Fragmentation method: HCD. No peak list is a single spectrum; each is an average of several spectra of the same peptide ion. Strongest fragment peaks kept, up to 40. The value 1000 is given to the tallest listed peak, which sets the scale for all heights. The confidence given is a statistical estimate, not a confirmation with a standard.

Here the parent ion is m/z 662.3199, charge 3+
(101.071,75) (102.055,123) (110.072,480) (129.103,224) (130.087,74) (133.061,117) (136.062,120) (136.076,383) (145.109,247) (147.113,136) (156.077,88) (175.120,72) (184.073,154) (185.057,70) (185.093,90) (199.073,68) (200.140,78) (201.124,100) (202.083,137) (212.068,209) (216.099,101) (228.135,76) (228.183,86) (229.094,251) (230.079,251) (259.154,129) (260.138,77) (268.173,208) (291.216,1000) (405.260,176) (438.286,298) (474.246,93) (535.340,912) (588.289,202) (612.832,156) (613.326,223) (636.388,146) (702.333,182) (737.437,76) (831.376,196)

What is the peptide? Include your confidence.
{"[iTRAQ4plex]-NTNNNETSNDTTPFK[iTRAQ4plex]": "99%"}

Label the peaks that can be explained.
102.055 imm E | 145.109 whole tag | 184.073 int SN-18 | 202.083 int SN | 216.099 int TN | 229.094 int NN | 230.079 int ND | 259.154 b1 | 268.173 y3^2 | 291.216 y1 | 438.286 y2 | 474.246 b3 | 535.340 y3 | 588.289 b4 | 636.388 y4 | 702.333 b5 | 737.437 y5 | 831.376 b6

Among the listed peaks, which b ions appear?
b1, b3, b4, b5 and b6.

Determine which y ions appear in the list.
y1, y2, y3, y4 and y5.

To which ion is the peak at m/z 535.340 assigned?
That peak, m/z 535.340, is y3: the last 3 residues (PFK), charge 1+.